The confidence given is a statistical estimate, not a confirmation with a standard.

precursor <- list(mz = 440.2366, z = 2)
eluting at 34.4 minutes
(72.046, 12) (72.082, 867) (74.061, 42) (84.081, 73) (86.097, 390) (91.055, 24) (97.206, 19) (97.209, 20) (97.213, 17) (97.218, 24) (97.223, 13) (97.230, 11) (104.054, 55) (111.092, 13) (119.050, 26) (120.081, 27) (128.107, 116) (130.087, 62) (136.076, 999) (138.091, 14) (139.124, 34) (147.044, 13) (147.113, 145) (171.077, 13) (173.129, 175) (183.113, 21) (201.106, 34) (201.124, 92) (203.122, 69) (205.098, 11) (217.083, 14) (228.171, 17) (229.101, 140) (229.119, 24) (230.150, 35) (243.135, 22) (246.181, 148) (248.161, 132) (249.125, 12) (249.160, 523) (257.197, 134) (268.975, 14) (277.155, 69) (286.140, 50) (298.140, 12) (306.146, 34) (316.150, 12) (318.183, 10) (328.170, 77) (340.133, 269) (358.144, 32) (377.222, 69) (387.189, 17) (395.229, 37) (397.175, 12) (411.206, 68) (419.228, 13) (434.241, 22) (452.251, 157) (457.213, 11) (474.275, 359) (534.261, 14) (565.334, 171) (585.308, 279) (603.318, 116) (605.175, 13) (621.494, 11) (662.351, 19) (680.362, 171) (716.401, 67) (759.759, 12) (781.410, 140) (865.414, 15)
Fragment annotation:
147.113 → y1 +K
246.181 → y2 +V
377.222 → y3 +M
474.275 → y4 +P
603.318 → y5 +E
716.401 → y6 +I
277.155 → b2 +YI
130.087 → y1-17
228.171 → y2-18
585.308 → y5-18
249.160 → a2
201.106 → internal PM-28
229.101 → internal PM
243.135 → internal IE
328.170 → internal PMV
340.133 → internal EPM-18
358.144 → internal EPM
457.213 → internal EPMV
72.082 → imm. V
84.081 → imm. K-17
86.097 → imm. L/I
104.054 → imm. M
136.076 → imm. Y
Sequences that fit:
#1 YIEPMVK (near certain)
PTMs: none | Theoretical neutral mass: 878.4572 Da | Precursor error: +1.7 ppm | Neutral mass: 878.459 Da | Residues the ladder does not order: none
Likely co-fragmented peptide: VTDIGFTK, charge 2, m/z 440.74; its peaks: b2 201.124, y2 248.161, b3 316.150, y3 395.229, y4 452.251, y5 565.334, y6 680.362, y7 781.410

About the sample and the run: Sample conditions: organism: Treponema phagedenis; material: cell pellet. The protein sample was treated with trypsin for digestion. Spectra were acquired on Q Exactive.